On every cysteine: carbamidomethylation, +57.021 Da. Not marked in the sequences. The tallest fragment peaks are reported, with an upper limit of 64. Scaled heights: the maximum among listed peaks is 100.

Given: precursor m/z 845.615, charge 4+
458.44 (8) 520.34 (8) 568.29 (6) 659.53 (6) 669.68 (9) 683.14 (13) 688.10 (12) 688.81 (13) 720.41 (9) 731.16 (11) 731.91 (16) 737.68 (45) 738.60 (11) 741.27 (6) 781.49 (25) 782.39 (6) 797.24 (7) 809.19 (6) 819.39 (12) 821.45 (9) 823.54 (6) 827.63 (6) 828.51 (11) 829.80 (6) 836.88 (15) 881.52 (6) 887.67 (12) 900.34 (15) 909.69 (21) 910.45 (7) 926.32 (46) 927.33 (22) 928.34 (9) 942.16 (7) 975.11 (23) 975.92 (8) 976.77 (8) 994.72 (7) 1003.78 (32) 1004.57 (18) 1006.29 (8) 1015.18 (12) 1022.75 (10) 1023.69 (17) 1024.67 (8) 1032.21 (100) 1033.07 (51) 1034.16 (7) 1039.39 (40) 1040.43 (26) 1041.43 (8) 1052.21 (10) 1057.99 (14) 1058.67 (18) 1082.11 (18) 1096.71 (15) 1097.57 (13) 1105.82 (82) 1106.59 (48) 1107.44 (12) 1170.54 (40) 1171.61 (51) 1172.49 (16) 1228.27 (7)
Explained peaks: 458.44 y4, 720.41 y6, 821.45 y7, 909.69 y16²⁺, 975.11 y17²⁺, 1003.78 y18²⁺, 1032.21 y19²⁺, 1105.82 y20²⁺, 737.68 y20³⁺, 976.77 y27³⁺, 1057.99 y29³⁺, 568.29 b5, 683.14 b6, 797.24 b8, 926.32 b9, 1039.39 b10, 520.34 b10²⁺, 1170.54 b11, 659.53 b12²⁺, 688.10 b13²⁺, 1082.11 b20²⁺, 887.67 b25³⁺, 927.33 b9 M+1, 1040.43 b10 M+1
Potential peptides:
1. HAEDDDGGELMFGGMDSNHFTGTHTYVPVSR (near certain, 99%)
PTMs: none
Monoisotopic mass: 3378.4306 Da
Explained intensity: 53%
Cleavages seen: 16 of 30
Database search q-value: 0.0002
Organism: Ceratopteris richardii
Precursor neutral mass: 3378.431 Da

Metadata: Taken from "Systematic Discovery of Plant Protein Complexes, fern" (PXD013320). The sample originates from Ceratopteris richardii. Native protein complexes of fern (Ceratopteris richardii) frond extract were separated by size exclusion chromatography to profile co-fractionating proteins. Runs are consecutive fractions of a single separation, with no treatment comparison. Enzyme used for proteolysis: trypsin. Data were collected on Orbitrap Fusion. Fragment masses are of low resolution, good to about 0.5 m/z.